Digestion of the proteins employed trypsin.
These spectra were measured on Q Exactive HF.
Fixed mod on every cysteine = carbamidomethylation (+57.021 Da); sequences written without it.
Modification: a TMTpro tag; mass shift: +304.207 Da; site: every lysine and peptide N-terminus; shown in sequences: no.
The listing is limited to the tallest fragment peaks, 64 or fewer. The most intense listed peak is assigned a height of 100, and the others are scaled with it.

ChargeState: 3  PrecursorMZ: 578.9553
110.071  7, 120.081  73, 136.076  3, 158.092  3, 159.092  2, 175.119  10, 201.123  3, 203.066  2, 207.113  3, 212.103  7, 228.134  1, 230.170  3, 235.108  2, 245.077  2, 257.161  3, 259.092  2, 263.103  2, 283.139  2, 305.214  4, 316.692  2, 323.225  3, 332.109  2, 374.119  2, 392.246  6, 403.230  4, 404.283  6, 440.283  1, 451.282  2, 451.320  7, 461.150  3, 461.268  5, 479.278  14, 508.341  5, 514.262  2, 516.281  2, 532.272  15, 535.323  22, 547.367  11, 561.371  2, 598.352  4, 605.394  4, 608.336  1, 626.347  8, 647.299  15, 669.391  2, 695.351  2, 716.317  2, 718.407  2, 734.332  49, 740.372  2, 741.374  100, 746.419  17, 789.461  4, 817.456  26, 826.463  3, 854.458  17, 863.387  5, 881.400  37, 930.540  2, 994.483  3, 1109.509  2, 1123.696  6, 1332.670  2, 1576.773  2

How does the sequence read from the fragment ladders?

For the precursor at m/z 578.9553 in charge state 3+, the neutral mass is 1733.844 Da.

y series (read from the C-terminus; start 19.018, water plus a proton):
y1 175.119: +156.101 = R
y3 403.230: +228.111 = possibly D + L/I, or E + V, or M + P (order not shown)
y4 532.272: +129.042 = E
y5 647.299: +115.027 = D
y6 734.332: +87.033 = S
y7 881.400: +147.068 = F
y8 994.483: +113.083 = L/I
y9 1109.509: +115.026 = D
Last y ion to whole peptide (MH+): 625.34 = a gap that this step does not resolve

b series, read from the N-terminus, beginning at a proton (1.007):
b1 392.246: +391.239 = S with the terminal +304.21
b2 479.278: +87.032 = S
b3 626.347: +147.069 = F
b4 741.374: +115.027 = D
b5 854.458: +113.084 = L/I

Putting the steps together: SSFDLFSDE(228.111 Da)R. This is not a full sequence. Leu and Ile weigh the same, so both are written L.

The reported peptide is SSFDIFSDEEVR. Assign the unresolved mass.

- EV: calculated 228.111, observed 228.111
Calculated mass 1733.843 Da; observed 1733.844 Da.

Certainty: high, 99%
Annotation:
* 741.374 = b_4
* 120.081 = immonium F
* 734.332 = y_6
* 881.400 = y_7
* 854.458 = b_5
* 647.299 = y_5
* 532.272 = y_4
* 479.278 = b_2
* 175.119 = y_1
* 626.347 = b_3
* 392.246 = b_1
* 863.387 = y_7-H2O
* 461.268 = b_2-H2O
* 403.230 = y_3
* 305.214 = intact tag
* 598.352 = a_3
* 994.483 = y_8
* 207.113 = int. SF-CO
* 826.463 = a_5
* 257.161 = y_2-NH3
* 158.092 = y_1-NH3
* 461.150 = int. SDEE
* 716.317 = y_6-H2O
* 263.103 = int. FD
* 514.262 = y_4-H2O
* 332.109 = int. SDE
* 451.282 = a_2
* 203.066 = int. SD
* 374.119 = int. DEE
* 1109.509 = y_9
* 235.108 = int. SF
* 259.092 = int. EE
* 245.077 = int. DE
* 608.336 = b_3-H2O